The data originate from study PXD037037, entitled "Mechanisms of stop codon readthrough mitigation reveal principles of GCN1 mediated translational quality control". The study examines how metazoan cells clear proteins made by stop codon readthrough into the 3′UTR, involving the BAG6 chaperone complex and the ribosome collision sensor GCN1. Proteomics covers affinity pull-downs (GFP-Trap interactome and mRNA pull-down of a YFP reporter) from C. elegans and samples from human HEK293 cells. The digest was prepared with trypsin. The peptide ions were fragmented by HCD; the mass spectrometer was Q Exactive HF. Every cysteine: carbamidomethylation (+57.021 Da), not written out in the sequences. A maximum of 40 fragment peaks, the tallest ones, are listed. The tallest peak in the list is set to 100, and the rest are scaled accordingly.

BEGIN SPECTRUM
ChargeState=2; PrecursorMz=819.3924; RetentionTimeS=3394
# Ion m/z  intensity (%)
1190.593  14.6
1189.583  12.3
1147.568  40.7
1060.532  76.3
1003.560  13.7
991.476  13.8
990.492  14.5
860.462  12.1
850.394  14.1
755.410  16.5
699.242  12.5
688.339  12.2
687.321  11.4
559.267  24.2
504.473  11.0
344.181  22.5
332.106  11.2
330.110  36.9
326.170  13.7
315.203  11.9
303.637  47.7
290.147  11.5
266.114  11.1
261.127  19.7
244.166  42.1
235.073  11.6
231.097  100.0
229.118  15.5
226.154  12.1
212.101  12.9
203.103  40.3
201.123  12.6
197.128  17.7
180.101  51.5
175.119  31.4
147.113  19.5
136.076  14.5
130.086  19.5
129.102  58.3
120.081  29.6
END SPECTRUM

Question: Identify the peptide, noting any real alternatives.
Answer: TEIM[Oxidation]SPLYQDEAPK
Estimated confidence: secure

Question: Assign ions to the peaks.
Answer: y1-H2O (129.102); y1-NH3 (130.086); immonium Y (136.076); y1 (147.113); a2 (203.103); y2-H2O (226.154); b2 (231.097); internal-M[Oxidation]S (235.073); y2 (244.166); internal-IM[Oxidation] (261.127); y3 (315.203); b3-H2O (326.170); b3 (344.181); y5 (559.267); y7 (850.394); y9 (1060.532); y10 (1147.568)

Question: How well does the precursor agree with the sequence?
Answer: The theoretical m/z is 819.3900, which gives an error of +2.9 ppm.

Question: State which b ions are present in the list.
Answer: b2 and b3.